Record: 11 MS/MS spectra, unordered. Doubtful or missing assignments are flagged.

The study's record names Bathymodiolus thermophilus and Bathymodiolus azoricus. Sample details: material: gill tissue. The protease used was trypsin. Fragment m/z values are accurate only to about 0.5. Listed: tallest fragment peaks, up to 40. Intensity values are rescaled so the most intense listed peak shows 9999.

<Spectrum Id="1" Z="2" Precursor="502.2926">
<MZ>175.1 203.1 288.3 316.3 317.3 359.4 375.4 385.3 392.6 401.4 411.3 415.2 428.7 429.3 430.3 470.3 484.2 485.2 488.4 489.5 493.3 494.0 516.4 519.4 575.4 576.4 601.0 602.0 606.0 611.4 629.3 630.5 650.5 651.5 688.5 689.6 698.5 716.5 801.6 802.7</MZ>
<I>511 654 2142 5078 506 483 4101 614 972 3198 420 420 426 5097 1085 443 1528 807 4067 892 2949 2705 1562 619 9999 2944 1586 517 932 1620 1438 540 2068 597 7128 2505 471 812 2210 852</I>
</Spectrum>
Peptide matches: {"SDILSLSIR": 0.99}
Bonds covered: 6 of 8
Explained peaks: y_3 at 375.4; y_4 at 488.4; y_5 at 575.4; y_6 at 688.5; y_7 at 801.6; y_7^2 at 401.4; b_2 at 203.1; b_3 at 316.3; b_4 at 429.3; b_5 at 516.4; b_6 at 629.3; b_7 at 716.5; y_4-H2O at 470.3; b_4-H2O at 411.3; b_6-H2O at 611.4; b_7-H2O at 698.5; y_2 or a_3 at 288.3; p-H2O^2 at 493.3; b_4 13C at 430.3; y_4 13C at 489.5; y_5 13C at 576.4; b_6 13C at 630.5; y_6 13C at 689.6; y_7 13C at 802.7

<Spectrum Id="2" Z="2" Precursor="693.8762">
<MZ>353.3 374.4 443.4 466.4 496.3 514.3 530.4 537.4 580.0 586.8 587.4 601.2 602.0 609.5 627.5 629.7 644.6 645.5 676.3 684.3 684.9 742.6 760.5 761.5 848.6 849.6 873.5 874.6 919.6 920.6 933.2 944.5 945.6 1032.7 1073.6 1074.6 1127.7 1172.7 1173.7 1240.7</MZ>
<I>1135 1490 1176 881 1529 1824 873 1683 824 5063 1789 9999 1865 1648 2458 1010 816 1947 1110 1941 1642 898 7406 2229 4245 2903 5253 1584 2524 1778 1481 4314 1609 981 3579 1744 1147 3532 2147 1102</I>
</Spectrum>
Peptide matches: {"TIVEAIDDNGVLK": 0.99}
Bonds covered: 9 of 12
Explained peaks: y_5 at 530.4; y_6 at 645.5; y_7 at 760.5; y_8 at 873.5; y_9 at 944.5; y_10 at 1073.6; y_10^2 at 537.4; y_11 at 1172.7; y_11^2 at 586.8; b_4 at 443.4; b_5 at 514.3; b_6 at 627.5; b_7 at 742.6; b_11 at 1127.7; b_12 at 1240.7; b_5-H2O at 496.3; b_6-H2O at 609.5; p-H2O^2 at 684.9; y_7 13C at 761.5; y_8 13C at 874.6; y_9 13C at 945.6; y_10 13C at 1074.6; y_11 13C at 1173.7

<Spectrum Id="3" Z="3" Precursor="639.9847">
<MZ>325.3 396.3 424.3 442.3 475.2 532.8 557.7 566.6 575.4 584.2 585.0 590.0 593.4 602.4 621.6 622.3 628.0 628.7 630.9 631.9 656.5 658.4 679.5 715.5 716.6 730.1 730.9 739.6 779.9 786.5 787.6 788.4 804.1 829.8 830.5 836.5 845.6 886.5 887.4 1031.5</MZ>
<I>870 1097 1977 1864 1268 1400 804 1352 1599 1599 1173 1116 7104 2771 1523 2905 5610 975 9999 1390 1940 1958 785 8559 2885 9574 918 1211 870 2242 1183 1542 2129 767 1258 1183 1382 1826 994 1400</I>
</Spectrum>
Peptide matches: {"EVNVTDSNGDTAGGDLIIK": 0.90}
Bonds covered: 7 of 18
Explained peaks: y_7 at 715.5; y_8 at 786.5; y_16^2 at 788.4; y_17^2 at 845.6; b_4 at 442.3; b_10 at 1031.5; b_12^2 at 602.4; b_17^2 at 829.8; y_14-H2O^2 at 679.5; y_15-H2O^2 at 730.1; b_3-H2O at 325.3; b_4-H2O at 424.3; b_12-H2O^2 at 593.4; y_13^2 or b_13^2 at 630.9; b_6 or y_6 at 658.4; y_7 13C at 716.6; y_8 13C at 787.6

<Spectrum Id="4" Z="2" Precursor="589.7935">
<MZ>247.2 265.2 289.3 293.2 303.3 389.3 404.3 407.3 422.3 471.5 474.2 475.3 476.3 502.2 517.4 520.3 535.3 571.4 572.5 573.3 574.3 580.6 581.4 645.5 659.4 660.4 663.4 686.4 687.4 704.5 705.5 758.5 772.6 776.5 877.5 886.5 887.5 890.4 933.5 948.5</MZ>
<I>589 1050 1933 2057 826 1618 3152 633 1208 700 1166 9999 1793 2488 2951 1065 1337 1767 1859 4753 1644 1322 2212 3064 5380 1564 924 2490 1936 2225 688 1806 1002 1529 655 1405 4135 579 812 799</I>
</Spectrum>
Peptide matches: {"EYNLALGENR": 0.99}
Bonds covered: 5 of 9
Explained peaks: y_2 at 289.3; y_4 at 475.3; y_6 at 659.4; y_7 at 772.6; y_8 at 886.5; b_2 at 293.2; b_3 at 407.3; b_4 at 520.3; b_6 at 704.5; b_8 at 890.4; b_3-H2O at 389.3; b_4-H2O at 502.2; b_5-H2O at 573.3; b_6-H2O at 686.4; a_2 at 265.2; y_4 13C at 476.3; y_6 13C at 660.4; b_6 13C at 705.5

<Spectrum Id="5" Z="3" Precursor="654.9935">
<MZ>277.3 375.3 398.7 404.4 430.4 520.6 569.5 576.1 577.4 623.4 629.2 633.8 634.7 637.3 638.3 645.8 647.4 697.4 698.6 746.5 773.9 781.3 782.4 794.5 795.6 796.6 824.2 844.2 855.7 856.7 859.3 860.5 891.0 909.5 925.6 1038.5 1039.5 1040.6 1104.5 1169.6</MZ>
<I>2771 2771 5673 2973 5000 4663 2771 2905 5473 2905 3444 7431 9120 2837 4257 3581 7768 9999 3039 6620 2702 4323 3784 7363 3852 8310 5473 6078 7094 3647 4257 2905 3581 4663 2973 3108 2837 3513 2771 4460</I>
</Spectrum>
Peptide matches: {"VELQQVVEDEFNESVAK": 0.90}
Bonds covered: 8 of 16
Explained peaks: y_4 at 404.4; y_6 at 647.4; y_7 at 794.5; y_9 at 1038.5; y_11^2 at 633.8; b_6 at 697.4; b_7 at 796.6; b_8 at 925.6; b_9 at 1040.6; b_10 at 1169.6; b_14^2 at 824.2; b_6 13C at 698.6; y_7 13C at 795.6

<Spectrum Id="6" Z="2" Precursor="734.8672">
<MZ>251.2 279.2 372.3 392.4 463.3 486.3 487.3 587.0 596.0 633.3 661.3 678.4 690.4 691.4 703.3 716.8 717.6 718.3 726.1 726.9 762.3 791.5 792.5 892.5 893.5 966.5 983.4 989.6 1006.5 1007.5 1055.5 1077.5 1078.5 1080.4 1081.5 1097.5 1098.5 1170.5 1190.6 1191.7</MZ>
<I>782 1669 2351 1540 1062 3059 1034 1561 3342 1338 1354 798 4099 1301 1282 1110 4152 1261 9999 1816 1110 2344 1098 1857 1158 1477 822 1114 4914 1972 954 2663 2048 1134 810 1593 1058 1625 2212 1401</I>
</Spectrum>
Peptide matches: {"FMLANTTGFNPQK": 0.99}
Bonds covered: 9 of 12
Explained peaks: y_3 at 372.3; y_4 at 486.3; y_5 at 633.3; y_6 at 690.4; y_7 at 791.5; y_8 at 892.5; y_9 at 1006.5; y_10 at 1077.5; y_11 at 1190.6; y_11^2 at 596.0; b_2 at 279.2; b_3 at 392.4; b_4 at 463.3; b_6 at 678.4; b_9 at 983.4; b_10 at 1097.5; y_9-NH3 at 989.6; b_7-NH3 at 762.3; b_9-NH3 at 966.5; b_10-NH3 at 1080.4; a_2 at 251.2; b_6-NH3 or y_12^2 at 661.3; p-H2O^2 at 726.1; y_4 13C at 487.3; y_6 13C at 691.4; y_7 13C at 792.5; y_8 13C at 893.5; y_9 13C at 1007.5; y_10 13C at 1078.5; b_10-NH3 13C at 1081.5; b_10 13C at 1098.5; y_11 13C at 1191.7

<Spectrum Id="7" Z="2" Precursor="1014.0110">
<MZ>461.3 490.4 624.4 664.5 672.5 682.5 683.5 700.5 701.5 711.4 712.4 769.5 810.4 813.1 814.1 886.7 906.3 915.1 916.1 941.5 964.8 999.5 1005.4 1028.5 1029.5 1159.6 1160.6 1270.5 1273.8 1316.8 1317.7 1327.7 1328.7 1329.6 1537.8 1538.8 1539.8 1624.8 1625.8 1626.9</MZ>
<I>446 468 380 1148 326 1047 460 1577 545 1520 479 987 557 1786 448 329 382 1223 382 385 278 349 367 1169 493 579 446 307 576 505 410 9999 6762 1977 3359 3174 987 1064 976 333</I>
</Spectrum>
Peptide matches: {"VVGFSPIPAMSMVSYAAGSR": 0.99}
Bonds covered: 12 of 19
Explained peaks: y_5 at 461.3; y_6 at 624.4; y_7 at 711.4; y_8 at 810.4; y_9 at 941.5; y_10 at 1028.5; y_11 at 1159.6; y_13 at 1327.7; y_13^2 at 664.5; y_15 at 1537.8; y_16 at 1624.8; y_16^2 at 813.1; y_17^2 at 886.7; y_18^2 at 915.1; b_5 at 490.4; b_7 at 700.5; b_10 at 999.5; b_13 at 1316.8; b_7-H2O at 682.5; a_7 at 672.5; a_8 or y_15^2 at 769.5; b_7 13C at 701.5; y_7 13C at 712.4; y_10 13C at 1029.5; y_11 13C at 1160.6; b_13 13C at 1317.7; y_13 13C at 1328.7; y_15 13C at 1538.8; y_16 13C at 1625.8

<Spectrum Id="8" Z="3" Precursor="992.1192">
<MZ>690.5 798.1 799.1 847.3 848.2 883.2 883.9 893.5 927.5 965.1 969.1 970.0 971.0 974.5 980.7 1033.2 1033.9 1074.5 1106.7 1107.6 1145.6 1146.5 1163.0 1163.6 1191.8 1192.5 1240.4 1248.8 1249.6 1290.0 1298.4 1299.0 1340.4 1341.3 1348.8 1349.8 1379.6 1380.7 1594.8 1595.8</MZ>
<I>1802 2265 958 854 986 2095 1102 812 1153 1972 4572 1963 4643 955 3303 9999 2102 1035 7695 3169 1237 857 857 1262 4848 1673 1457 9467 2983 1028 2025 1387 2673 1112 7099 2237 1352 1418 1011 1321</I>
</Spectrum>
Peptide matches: {"MM[+15.9949]TVNGLFGAGDAVGGTPHAFSSGSFTEGR": 0.60, "M[+15.9949]MTVNGLFGAGDAVGGTPHAFSSGSFTEGR": 0.40}
Explained peaks (first sequence): y_9 at 927.5; y_10 at 1074.5; y_11 at 1145.6; y_13 at 1379.6; y_13^2 at 690.5; y_16 at 1594.8; y_16^2 at 798.1; y_18^2 at 883.2; y_20^2 at 969.1; y_22^2 at 1033.2; y_23^2 at 1106.7; y_24^2 at 1163.0; y_25^2 at 1191.8; y_26^2 at 1248.8; y_27^2 at 1298.4; y_28^2 at 1348.8; b_14 at 1380.7; b_17 at 1595.8; b_12-H2O at 1192.5; y_17^2 or b_18^2 at 847.3; y_11 13C at 1146.5

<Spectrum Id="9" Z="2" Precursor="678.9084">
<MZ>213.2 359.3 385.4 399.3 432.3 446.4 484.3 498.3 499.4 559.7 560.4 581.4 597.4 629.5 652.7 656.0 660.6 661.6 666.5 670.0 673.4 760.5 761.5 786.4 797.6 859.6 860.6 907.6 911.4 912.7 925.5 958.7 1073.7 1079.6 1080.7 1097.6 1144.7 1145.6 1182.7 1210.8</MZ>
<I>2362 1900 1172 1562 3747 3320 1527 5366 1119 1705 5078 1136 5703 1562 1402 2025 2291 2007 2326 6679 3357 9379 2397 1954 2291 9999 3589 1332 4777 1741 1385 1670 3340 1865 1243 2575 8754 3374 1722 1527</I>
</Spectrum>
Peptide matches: {"VIADVVSNLSVLK": 0.99}
Bonds covered: 11 of 12
Explained peaks: y_3 at 359.3; y_4 at 446.4; y_6 at 673.4; y_7 at 760.5; y_8 at 859.6; y_9 at 958.7; y_10 at 1073.7; y_11 at 1144.7; y_12^2 at 629.5; b_2 at 213.2; b_4 at 399.3; b_5 at 498.3; b_6 at 597.4; b_9 at 911.4; b_11 at 1097.6; b_12 at 1210.8; b_11-H2O at 1079.6; p-H2O^2 at 670.0; b_5 13C at 499.4; y_7 13C at 761.5; y_8 13C at 860.6; y_11 13C at 1145.6

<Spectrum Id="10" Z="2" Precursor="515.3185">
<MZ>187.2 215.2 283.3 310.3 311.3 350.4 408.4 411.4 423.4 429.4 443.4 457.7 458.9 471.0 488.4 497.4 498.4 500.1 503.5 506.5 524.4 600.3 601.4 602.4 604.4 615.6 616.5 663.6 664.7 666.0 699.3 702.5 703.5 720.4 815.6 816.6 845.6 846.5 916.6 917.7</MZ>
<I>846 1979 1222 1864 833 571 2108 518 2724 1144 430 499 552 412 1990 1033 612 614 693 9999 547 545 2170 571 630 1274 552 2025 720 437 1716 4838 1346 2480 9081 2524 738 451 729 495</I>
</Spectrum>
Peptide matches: {"ITITINNLK": 0.99}
Bonds covered: 5 of 8
Explained peaks: y_4 at 488.4; y_5 at 601.4; y_6 at 702.5; y_7 at 815.6; y_7^2 at 408.4; y_8 at 916.6; y_8^2 at 458.9; b_2 at 215.2; b_4 at 429.4; b_3-H2O at 310.3; b_4-H2O at 411.4; b_5-H2O at 524.4; a_2 at 187.2; p-H2O^2 at 506.5; y_5 13C at 602.4; y_6 13C at 703.5; y_7 13C at 816.6; y_8 13C at 917.7

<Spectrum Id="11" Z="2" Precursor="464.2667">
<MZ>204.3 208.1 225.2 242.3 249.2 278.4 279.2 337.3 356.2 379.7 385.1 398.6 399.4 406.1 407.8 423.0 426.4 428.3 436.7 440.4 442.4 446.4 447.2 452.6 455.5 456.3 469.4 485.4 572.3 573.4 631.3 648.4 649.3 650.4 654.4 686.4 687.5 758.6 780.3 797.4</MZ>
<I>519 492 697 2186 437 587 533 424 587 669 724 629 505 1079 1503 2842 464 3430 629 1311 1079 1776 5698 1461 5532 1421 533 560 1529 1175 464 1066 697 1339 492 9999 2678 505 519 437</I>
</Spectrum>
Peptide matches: {"IQNSPIAGK": 0.99}
Bonds covered: 5 of 8
Explained peaks: y_2 at 204.3; y_5 at 485.4; y_6 at 572.3; y_7 at 686.4; y_8^2 at 407.8; b_2 at 242.3; b_3 at 356.2; y_8-NH3 at 797.4; b_2-NH3 at 225.2; b_4-NH3 at 426.4; p-H2O^2 at 455.5; y_7 13C at 687.5